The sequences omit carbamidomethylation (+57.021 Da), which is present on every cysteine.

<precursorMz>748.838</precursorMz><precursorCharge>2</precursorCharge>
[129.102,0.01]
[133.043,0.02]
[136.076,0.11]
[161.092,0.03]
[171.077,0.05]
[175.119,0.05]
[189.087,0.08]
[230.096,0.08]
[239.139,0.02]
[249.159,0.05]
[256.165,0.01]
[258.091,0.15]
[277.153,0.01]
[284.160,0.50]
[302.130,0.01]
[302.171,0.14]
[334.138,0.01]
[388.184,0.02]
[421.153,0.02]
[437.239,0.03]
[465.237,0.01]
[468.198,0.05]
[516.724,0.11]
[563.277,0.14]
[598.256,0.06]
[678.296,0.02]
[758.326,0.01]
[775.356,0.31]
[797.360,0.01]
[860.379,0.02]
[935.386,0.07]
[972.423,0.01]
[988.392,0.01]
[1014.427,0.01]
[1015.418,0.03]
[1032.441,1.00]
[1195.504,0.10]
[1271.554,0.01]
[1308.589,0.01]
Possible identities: not identified
Observed mass: 1495.661 Da

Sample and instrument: Digest: trypsin. Mass spectrometer used: Q Exactive HF.